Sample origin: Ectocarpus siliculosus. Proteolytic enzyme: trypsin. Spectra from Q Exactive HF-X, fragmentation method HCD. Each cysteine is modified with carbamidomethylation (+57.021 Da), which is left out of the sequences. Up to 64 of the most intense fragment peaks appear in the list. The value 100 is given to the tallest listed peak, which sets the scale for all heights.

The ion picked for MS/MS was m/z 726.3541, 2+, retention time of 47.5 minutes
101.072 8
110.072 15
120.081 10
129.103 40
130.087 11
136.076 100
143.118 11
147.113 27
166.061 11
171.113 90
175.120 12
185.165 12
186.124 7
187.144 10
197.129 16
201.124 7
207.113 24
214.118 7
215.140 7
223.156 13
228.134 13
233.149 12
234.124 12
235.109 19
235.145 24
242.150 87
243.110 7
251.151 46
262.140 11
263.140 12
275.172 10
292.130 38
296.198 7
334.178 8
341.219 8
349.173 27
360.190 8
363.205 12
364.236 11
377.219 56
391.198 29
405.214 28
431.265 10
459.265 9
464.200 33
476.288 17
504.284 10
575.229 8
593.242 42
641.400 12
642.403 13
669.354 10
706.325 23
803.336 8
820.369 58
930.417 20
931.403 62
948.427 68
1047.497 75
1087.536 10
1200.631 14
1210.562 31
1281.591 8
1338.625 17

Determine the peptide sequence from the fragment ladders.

The precursor is at m/z 726.3541, its charge is 2+, and its neutral mass is 1450.694 Da.

The y ions, taken from the C-terminus, build up from water plus a proton (19.018):
y1 147.113: +128.095 = K
y2 262.140: +115.027 = D
y3 349.173: +87.033 = S
y4 464.200: +115.027 = D
y5 593.242: +129.042 = E
y6 706.325: +113.083 = L/I
y7 820.369: +114.044 = N
y8 948.427: +128.058 = Q
y9 1047.497: +99.070 = V
y10 1210.562: +163.065 = Y
y11 1281.591: +71.029 = A
y12 1338.625: +57.034 = G
Delta (MH+ - last y): 113.08 = L/I

b-ion series, N-terminus onward, starting at 1.007 (a proton):
b2 171.113: +170.106 = possibly A + V, or G + L/I
b3 242.150: +71.037 = A
b4 405.214: +163.064 = Y
b5 504.284: +99.070 = V

The peptide that matches is LGAYVQNIEDSDK, with a calculated mass of 1450.694 Da. These steps cannot tell L from I.

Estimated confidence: 0.99
Matched peaks: y1 at 147.113, y2 at 262.140, y3 at 349.173, y4 at 464.200, y5 at 593.242, y6 at 706.325, y7 at 820.369, y8 at 948.427, y9 at 1047.497, y10 at 1210.562, y11 at 1281.591, y12 at 1338.625, b2 at 171.113, b3 at 242.150, b4 at 405.214, b5 at 504.284, y1-H2O at 129.103, y1-NH3 at 130.087, y5-H2O at 575.229, y7-NH3 at 803.336, y8-H2O at 930.417, y8-NH3 at 931.403, a2 at 143.118, a4 at 377.219, a5 at 476.288, internal AY-CO at 207.113, internal VQ at 228.134, internal AY at 235.109, internal YV-CO at 235.145, internal QN at 243.110, internal YV at 263.140, internal GAY at 292.130, internal AYV at 334.178, internal YVQ at 391.198, immonium Q at 101.072, immonium Y at 136.076
Further peaks fit a co-eluting peptide: LHLNTDDPIGVGAK (2+, m/z 725.39): b2 at 251.151, y3 at 275.172, b3 at 364.236, y5 at 431.265, y7 at 641.400